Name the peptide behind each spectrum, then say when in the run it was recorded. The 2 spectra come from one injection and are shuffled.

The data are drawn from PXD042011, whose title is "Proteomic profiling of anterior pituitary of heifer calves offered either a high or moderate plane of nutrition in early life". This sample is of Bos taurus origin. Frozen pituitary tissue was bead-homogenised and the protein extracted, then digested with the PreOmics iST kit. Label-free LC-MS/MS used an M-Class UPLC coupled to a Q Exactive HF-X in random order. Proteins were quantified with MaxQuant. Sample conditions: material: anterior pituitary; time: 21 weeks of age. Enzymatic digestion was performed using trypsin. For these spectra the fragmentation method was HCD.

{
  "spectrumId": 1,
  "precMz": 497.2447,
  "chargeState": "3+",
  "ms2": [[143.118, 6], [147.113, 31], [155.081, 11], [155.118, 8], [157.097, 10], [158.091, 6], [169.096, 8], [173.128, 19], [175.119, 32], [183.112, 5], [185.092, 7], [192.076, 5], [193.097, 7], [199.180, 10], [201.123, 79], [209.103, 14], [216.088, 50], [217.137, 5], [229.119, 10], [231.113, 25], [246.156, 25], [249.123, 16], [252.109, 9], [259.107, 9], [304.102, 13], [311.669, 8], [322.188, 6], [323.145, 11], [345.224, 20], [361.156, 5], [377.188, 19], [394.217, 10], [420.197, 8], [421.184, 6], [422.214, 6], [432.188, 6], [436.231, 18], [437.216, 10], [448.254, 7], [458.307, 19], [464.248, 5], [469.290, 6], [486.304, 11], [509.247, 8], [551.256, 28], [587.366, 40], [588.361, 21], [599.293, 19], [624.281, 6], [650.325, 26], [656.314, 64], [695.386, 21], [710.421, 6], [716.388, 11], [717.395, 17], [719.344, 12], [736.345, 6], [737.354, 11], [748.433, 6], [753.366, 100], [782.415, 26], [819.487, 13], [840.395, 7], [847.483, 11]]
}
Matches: {"DLAHNVSPGYNFR": "99%"}
Peak assignments: int. PG at 155.081, int. SP-CO at 157.097, y1-NH3 at 158.091, y1 at 175.119, int. SP at 185.092, a2 at 201.123, int. AH at 209.103, b2 at 229.119, int. HN at 252.109, y2 at 322.188, int. AHN at 323.145, y6++ at 377.188, int. AHNV at 422.214, int. PGYN at 432.188, y3 at 436.231, b4 at 437.216, b5 at 551.256, y4 at 599.293, b6 at 650.325, y5 at 656.314, b7-H2O at 719.344, y6-NH3 at 736.345, b7 at 737.354, y6 at 753.366, y7 at 840.395
tR = 39.9 min

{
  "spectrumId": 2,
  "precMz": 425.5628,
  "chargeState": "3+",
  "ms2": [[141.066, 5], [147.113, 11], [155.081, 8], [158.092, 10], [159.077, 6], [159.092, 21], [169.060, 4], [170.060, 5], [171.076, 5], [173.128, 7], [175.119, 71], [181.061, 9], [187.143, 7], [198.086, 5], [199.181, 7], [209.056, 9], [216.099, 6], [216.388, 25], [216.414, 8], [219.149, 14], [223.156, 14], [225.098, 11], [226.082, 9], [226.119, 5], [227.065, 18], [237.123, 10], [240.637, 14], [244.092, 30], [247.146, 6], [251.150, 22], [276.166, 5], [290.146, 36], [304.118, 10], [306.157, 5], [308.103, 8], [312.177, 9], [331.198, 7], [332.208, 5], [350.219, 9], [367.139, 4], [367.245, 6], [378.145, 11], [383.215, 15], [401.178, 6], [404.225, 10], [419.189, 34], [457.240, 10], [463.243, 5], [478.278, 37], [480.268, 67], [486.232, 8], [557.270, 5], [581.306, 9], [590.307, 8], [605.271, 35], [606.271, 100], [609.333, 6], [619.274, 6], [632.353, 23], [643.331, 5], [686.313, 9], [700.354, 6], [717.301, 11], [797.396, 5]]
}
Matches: {"HIVQPGYPAHR": "99%"}
Peak assignments: y1-NH3 at 158.092, y1 at 175.119, a2 at 223.156, y4++ at 240.637, b2 at 251.150, int. PAH at 306.157, y2 at 312.177, b3-H2O at 332.208, b3 at 350.219, y3 at 383.215, b4 at 478.278, y4 at 480.268, int. PGYPA at 486.232, b6 at 632.353, y5 at 643.331, y6 at 700.354
tR = 15.5 min